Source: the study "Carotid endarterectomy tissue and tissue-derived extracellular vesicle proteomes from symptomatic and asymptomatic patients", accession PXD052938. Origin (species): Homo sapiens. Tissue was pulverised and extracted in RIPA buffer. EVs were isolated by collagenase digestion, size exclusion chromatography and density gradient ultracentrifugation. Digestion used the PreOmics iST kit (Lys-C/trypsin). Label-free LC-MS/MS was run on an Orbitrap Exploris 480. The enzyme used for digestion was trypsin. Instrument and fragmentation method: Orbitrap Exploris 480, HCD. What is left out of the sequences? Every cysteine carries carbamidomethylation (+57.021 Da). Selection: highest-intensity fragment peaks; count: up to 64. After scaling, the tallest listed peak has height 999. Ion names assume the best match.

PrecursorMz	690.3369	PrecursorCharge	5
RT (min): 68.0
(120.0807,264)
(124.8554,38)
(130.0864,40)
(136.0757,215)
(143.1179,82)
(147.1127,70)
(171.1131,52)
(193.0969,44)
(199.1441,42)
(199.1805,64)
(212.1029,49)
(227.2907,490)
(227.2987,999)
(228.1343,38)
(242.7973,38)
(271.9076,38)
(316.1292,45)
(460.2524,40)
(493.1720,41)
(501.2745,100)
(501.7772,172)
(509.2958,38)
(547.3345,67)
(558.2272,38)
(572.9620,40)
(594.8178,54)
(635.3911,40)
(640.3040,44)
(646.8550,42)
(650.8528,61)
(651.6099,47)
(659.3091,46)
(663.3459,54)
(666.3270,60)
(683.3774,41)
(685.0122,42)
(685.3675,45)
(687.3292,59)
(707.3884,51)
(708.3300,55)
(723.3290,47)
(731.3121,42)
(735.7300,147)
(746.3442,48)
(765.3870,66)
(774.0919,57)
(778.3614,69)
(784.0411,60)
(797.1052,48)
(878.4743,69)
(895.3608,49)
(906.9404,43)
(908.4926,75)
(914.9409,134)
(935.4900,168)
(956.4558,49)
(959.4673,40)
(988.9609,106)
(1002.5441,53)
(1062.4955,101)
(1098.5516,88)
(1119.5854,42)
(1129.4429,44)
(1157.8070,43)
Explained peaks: F immonium 120.08 | Y immonium 136.08 | b10 935.49 | y15(2+) 914.94 | b20(2+) 1062.50 | b11 1098.55 | y1 147.11 | b9 878.47 | y4 547.33 | a2 199.18 | y19(3+) 784.04 | y17(3+) 708.33 | b13(2+) 663.35 | y18(3+) 746.34 | y16(3+) 659.31 | y1-17 130.09 | b6 635.39 | GLG internal 228.13
Assignment: LITHGLGGEGYLNFM[+15.9949]GNEFGHPEWLDFPRK - good, 90%
Mods: oxidation on M15 | Elemental formula: C159H227N41O44S | Calculated monoisotopic mass: 3446.6506 Da | Precursor error: -0.7 ppm | Intensity explained: 29% | Bond coverage: 11 of 29 | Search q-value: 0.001 | From protein: 1,4-alpha-glucan-branching enzyme (GBE1, Q04446) | Location: 525-554 | Residues the ladder does not order: L1-L6, G7-E9, G16-G20, H21-D26, F27-R29